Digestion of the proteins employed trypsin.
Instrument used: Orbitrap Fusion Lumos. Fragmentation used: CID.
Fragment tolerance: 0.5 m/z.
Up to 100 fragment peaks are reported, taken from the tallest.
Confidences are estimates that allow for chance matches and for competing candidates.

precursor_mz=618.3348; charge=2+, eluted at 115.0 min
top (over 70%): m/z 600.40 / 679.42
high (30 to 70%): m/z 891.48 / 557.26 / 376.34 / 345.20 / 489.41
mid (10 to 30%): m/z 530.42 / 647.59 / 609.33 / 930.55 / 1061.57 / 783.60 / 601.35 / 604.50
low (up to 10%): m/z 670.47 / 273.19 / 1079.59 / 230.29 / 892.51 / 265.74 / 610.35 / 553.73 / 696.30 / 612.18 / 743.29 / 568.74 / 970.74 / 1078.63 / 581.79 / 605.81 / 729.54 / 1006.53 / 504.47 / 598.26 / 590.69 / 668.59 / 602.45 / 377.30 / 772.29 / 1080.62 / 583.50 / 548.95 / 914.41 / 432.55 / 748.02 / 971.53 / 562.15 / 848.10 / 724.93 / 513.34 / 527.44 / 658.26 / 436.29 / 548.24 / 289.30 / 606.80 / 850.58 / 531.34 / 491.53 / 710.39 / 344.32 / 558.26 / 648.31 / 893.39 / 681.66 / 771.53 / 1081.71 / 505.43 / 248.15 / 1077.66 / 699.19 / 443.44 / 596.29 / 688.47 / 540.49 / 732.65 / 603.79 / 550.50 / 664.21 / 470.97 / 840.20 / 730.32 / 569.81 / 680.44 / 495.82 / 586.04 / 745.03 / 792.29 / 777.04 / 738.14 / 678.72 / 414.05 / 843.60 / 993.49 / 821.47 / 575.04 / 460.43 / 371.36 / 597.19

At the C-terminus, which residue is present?
That is arginine (R).

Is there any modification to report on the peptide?
Yes, the peptide is modified: a TMT 6/10/11-plex tag on the N-terminus.

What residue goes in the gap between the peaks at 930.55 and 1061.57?
A difference of 131.02 is observed; it matches methionine (M), residue mass 131.04.

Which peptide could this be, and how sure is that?
[TMT6plex]-DPDILFMR
Match confidence: secure, 98%

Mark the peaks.
y5 679.42; y7 891.48; b3 557.26; b1 345.20; precursor-H2O++ 609.33; b6 930.55; b7 1061.57; b5 783.60; b4 670.47; y7 M+1 892.51; b3 M+1 558.26; y5 M+1 680.44

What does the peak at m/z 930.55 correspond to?
The signal at m/z 930.55 is annotated b6: the first 6 residues (DPDILF), charge 1+.